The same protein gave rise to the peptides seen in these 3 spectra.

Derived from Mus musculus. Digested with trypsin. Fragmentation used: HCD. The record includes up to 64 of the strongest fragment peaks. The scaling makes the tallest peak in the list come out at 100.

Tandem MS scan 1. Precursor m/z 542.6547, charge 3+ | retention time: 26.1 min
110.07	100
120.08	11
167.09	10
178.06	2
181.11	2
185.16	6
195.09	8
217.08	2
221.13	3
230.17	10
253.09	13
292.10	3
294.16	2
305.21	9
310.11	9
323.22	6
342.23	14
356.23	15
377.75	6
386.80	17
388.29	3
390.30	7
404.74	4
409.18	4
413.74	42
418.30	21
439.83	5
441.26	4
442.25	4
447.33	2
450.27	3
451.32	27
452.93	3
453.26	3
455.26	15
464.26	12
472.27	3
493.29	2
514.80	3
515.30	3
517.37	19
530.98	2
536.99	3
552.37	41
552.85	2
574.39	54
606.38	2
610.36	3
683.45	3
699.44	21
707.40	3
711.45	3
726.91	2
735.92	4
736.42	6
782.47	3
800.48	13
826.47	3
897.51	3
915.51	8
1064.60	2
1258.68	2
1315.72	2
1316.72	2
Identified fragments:
451.32  y1
552.37  y2
699.44  y3
800.48  y4
915.51  y5
418.30  b1
517.37  b2
574.39  b3
711.45  b4
356.23  b4^2+
826.47  b5
413.74  b5^2+
464.26  b6^2+
782.47  y4-H2O
897.51  y5-H2O
404.74  b5-H2O^2+
455.26  b6-H2O^2+
390.30  a1
683.45  a4
167.09  internal-GH-CO
195.09  internal-GH
217.08  internal-DT
253.09  internal-HD
294.16  internal-VGH
310.11  internal-GHD
409.18  internal-VGHD
110.07  imm. H
120.08  imm. F
305.21  tag ion
Rank 1: [TMTpro]-LVGHDTFTK[TMTpro]
Posterior probability: 99%
Runners-up: none close

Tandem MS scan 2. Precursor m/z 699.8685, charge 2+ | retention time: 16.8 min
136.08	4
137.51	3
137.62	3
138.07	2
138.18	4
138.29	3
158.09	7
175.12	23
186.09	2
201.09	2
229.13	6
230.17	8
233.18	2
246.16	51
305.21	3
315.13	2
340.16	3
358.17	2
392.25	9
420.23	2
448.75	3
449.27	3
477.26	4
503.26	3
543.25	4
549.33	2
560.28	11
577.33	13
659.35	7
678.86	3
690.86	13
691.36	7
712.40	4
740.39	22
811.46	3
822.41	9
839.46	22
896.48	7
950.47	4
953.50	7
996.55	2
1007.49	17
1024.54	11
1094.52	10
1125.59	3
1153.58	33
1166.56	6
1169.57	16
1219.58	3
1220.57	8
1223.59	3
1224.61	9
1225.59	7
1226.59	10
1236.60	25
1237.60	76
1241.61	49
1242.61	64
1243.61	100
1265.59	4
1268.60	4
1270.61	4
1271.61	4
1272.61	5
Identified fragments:
175.12  y1
246.16  y2
503.26  y5
560.28  y6
659.35  y7
822.41  y8
950.47  y9
1007.49  y10
392.25  b1
449.27  b2
577.33  b3
740.39  b4
839.46  b5
896.48  b6
953.50  b7
1024.54  b8
1153.58  b9
1224.61  b10
158.09  y1-NH3
229.13  y2-NH3
358.17  y3-NH3
543.25  y6-NH3
549.33  a3
712.40  a4
811.46  a5
996.55  a8
1125.59  a9
690.86  precursor-H2O^2+
691.36  precursor-NH3^2+
186.09  internal-GQ
201.09  internal-AE
315.13  internal-GGAE
136.08  imm. Y
305.21  tag ion
Rank 1: [TMTpro]-SGQYVGGAEAR
Posterior probability: 99%
Runners-up: none close

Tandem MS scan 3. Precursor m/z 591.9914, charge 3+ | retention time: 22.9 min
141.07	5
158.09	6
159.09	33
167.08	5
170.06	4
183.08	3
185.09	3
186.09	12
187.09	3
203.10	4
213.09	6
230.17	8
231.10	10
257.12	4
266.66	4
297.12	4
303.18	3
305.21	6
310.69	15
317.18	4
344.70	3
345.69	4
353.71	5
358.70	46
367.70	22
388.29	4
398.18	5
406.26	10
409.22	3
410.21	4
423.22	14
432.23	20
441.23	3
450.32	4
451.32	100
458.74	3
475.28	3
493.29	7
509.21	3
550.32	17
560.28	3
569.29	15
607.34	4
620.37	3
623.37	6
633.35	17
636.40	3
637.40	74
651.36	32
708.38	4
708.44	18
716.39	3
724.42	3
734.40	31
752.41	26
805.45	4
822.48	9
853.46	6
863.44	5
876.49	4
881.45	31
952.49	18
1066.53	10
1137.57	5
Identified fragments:
451.32  y1
637.40  y2
708.44  y3
822.48  y4
406.26  b1
493.29  b2
550.32  b3
651.36  b4
752.41  b5
881.45  b6
952.49  b7
1066.53  b8
1137.57  b9
620.37  y2-NH3
310.69  y2-NH3^2+
805.45  y4-NH3
876.49  y5-NH3
475.28  b2-H2O
633.35  b4-H2O
734.40  b5-H2O
863.44  b6-H2O
623.37  a4
724.42  a5
853.46  a6
158.09  internal-AN-CO
185.09  internal-TT-H2O
186.09  internal-AN
203.10  internal-TT
213.09  internal-TE-H2O
231.10  internal-TE
257.12  internal-ANA
159.09  imm. W
305.21  tag ion
Rank 1: [TMTpro]-TSGTTEANAWK[TMTpro]
Posterior probability: 99%
Runners-up: none close

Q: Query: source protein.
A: Streptavidin (P22629, Streptomyces avidinii).

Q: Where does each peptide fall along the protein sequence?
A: SGQYVGGAEAR (117-127), TSGTTEANAWK (135-145), LVGHDTFTK (148-156).

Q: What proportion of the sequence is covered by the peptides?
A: covered=31; length=183 residues; coverage=17%